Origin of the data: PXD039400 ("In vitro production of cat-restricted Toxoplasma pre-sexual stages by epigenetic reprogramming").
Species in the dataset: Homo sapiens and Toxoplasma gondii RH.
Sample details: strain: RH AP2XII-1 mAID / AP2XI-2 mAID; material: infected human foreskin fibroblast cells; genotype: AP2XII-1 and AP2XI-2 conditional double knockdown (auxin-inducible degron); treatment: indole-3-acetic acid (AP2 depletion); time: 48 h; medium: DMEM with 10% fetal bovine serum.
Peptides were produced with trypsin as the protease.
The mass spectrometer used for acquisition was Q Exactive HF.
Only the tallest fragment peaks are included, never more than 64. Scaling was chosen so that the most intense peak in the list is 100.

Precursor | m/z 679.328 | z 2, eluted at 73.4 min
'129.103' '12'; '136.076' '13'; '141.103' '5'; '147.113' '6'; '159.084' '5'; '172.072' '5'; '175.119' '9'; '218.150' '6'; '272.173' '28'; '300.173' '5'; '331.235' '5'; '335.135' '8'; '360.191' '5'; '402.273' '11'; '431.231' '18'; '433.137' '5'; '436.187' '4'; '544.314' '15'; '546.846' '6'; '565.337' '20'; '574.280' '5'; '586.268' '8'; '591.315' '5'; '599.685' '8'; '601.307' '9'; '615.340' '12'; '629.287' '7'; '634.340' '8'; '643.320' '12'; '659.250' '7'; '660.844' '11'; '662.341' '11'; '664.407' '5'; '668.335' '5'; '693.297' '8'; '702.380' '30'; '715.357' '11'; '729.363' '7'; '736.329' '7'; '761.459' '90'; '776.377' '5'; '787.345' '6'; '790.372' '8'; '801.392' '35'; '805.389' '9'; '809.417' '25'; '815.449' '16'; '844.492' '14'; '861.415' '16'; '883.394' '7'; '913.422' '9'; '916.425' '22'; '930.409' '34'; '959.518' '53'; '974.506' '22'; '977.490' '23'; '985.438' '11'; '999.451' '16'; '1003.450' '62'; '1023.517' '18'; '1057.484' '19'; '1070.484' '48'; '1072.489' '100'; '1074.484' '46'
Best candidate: NGYDM(+15.99)PVYALAK, 99%
Calculated mass: 1356.6384 Da | Backbone bonds with an ion: 9 of 11 | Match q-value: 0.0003 | Protein: Proteasome subunit alpha type 6, putative (BN1205_102380, B9PPF2) | Residues: 112-123
Peak labels:
  761.459 y7
  959.518 y9-64
  565.337 y5
  1023.517 y9
  844.492 y8-64
  136.076 imm. Y
  129.103 y1-18
  402.273 y4
  335.135 b3
  147.113 y1
  218.150 y2
  664.407 y6
  172.072 b2
  433.137 b4-17
  331.235 y3